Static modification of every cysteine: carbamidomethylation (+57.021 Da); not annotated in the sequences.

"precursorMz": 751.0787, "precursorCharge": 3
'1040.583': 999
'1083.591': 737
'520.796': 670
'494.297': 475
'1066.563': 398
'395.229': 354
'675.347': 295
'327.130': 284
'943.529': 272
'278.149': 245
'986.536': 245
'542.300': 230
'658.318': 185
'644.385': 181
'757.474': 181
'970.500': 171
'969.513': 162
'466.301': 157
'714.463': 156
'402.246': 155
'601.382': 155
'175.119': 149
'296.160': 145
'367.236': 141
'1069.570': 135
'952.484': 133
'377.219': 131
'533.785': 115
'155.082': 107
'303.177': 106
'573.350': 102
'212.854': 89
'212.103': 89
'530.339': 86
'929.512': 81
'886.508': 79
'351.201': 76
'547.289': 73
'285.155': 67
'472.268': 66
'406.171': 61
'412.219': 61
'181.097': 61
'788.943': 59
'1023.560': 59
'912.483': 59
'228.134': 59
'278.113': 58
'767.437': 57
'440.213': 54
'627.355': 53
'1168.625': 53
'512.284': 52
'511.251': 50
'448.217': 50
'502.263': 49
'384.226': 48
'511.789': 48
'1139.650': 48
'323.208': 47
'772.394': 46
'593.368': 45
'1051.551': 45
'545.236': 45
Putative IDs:
1. VGINYQPPTVVPGGDLAK(carb)VQR (strong)
PTMs: carbamylation on K18; Bond coverage: 15 of 20; Observed mass: 2250.214 Da; Order not fixed by the main ion series: V1-N4, P8-T9, G14-D15
Peaks accounted for:
- internal PG, 155.082
- y1, 175.119
- internal PGG, 212.103
- internal IN, 228.134
- internal NY, 278.113
- internal PPT-18, 278.149
- internal GIN, 285.155
- internal PPT, 296.160
- y2, 303.177
- internal PGGD, 327.130
- b4, 384.226
- internal PPTV, 395.229
- y3, 402.246
- internal NYQ, 406.171
- internal PGGDL, 440.213
- internal GINY, 448.217
- internal PPTVV, 494.297
- internal PGGDLA, 511.251
- y10-17^2+, 533.785
- y10^2+, 542.300
- b5, 547.289
- y4, 573.350
- y5-17, 627.355
- y5, 644.385
- b6-17, 658.318
- b6, 675.347
- y6, 757.474
- b7, 772.394
- y15^2+, 788.943
- y8-17, 912.483
- y8, 929.512
- b9-18, 952.484
- y9-17, 969.513
- b9, 970.500
- y9, 986.536
- b10-18, 1051.551
- y10-17, 1066.563
- b10, 1069.570
- y10, 1083.591
- b11, 1168.625

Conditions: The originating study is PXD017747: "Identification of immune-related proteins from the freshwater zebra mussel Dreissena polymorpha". Taxon: Dreissena polymorpha. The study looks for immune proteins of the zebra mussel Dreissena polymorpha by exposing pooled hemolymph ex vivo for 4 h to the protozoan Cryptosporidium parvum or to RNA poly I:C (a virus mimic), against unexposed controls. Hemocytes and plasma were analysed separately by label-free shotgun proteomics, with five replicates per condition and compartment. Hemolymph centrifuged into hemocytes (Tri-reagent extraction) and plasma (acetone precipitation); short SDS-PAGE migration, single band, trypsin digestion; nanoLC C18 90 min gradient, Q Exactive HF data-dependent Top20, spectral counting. Digestion: trypsin. Instrument used: Q Exactive HF.